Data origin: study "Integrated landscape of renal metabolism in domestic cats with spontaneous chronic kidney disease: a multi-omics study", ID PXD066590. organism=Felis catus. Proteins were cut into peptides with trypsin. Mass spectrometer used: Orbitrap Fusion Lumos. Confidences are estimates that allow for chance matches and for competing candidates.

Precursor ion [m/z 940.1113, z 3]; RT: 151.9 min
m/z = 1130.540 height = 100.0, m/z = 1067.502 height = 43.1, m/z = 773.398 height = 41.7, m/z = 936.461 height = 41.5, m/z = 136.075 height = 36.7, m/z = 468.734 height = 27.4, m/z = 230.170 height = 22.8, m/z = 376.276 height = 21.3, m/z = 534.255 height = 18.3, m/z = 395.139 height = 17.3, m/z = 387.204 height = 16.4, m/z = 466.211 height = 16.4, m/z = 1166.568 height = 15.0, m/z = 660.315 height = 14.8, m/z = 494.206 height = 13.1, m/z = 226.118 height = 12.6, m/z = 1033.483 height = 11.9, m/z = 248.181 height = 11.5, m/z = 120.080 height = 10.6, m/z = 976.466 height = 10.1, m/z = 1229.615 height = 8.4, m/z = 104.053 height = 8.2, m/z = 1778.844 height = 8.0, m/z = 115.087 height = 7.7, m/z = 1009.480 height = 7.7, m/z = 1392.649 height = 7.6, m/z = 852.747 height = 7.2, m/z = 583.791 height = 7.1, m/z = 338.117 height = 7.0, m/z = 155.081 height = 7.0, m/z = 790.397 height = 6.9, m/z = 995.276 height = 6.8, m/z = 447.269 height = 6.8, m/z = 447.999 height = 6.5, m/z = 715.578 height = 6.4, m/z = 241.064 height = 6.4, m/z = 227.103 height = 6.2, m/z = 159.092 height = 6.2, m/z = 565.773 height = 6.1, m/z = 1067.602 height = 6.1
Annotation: 104.053 immonium M, 120.080 immonium F, 136.075 immonium Y, 155.081 internal PG, 230.170 whole tag, 565.773 y10²⁺, 660.315 b4, 773.398 b5, 790.397 y6, 936.461 b6, 976.466 y8, 1033.483 y9, 1067.502 b7, 1130.540 y10, 1166.568 b8, 1229.615 y11
Top hit: [+229.1629]-DNSNLYMVMEYVPGGEMFSHLR (confidence 0.99)
Modified residues: a TMT 6/10/11-plex tag on the N-terminus; Elemental formula: C121[13C]4H189N30[15N]O37S3; Calculated monoisotopic mass: 2817.3127 Da; Error: -0.2 ppm; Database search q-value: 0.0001; Order not fixed by the main ion series: D1-N4, M9-Y11, G15-E16, M17-R22